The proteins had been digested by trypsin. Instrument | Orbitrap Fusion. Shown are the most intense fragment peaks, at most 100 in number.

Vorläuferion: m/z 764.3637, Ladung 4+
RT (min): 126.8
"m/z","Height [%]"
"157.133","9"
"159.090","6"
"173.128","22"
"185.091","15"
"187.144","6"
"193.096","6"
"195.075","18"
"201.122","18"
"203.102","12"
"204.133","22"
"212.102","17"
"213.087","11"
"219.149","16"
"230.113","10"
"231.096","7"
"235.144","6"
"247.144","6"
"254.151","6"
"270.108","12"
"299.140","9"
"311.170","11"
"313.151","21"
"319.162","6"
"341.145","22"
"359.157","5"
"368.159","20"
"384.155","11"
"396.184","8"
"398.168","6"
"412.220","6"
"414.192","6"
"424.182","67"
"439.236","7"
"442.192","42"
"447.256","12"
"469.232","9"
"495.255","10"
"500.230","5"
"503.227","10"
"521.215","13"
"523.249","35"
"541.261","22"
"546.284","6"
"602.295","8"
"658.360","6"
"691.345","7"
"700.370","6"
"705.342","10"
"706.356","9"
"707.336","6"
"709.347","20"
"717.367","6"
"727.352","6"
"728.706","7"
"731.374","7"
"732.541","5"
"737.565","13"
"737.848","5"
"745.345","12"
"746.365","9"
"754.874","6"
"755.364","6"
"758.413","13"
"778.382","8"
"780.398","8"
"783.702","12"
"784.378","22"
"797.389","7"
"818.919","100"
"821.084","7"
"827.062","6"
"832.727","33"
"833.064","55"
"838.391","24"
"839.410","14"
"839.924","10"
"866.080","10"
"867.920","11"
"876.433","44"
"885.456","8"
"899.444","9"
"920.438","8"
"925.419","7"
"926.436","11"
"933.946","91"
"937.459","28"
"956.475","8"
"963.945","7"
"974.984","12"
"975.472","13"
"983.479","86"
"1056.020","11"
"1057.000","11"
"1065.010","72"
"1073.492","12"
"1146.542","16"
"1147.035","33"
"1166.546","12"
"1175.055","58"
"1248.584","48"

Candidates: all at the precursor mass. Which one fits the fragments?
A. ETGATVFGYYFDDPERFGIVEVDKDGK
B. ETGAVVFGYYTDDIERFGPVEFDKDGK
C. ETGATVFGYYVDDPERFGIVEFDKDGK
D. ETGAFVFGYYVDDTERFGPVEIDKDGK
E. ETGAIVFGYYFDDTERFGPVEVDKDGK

Answer: C (ETGATVFGYYVDDPERFGIVEFDKDGK). Matched fragment ions of the b and y series: 14 for A, 15 for B, 22 for C, 6 for D and 7 for E.

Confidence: 99%
Ion assignments: internal TV-CO at 173.128 | internal TV at 201.122 | a2 at 203.102 | y2 at 204.133 | internal TGA-H2O at 212.102 | b2-H2O at 213.087 | internal VF-CO at 219.149 | internal TGA at 230.113 | b2 at 231.096 | internal VF at 247.144 | b3-H2O at 270.108 | y3 at 319.162 | b4-H2O at 341.145 | b4 at 359.157 | internal FGY at 368.159 | internal GYY at 384.155 | b5-H2O at 442.192 | y4 at 447.256 | y8^2+ at 469.232 | b6-H2O at 541.261 | y14^3+ at 546.284 | y6-H2O at 691.345 | y6 at 709.347 | b8-H2O at 745.345 | y20^3+ at 783.702 | y14^2+ at 818.919 | y21^3+ at 832.727 | y21^3+ isotope at 833.064 | y7 at 838.391 | y15-NH3^2+ at 867.920 | y15^2+ at 876.433 | y23^3+ at 899.444 | y8-NH3 at 920.438 | y16-NH3^2+ at 925.419 | b9 at 926.436 | y16^2+ at 933.946 | y8 at 937.459 | y17^2+ at 983.479 | y18^2+ at 1065.010 | y19^2+ at 1146.542 | y19^2+ isotope at 1147.035 | y20-NH3^2+ at 1166.546 | y20^2+ at 1175.055 | y21^2+ at 1248.584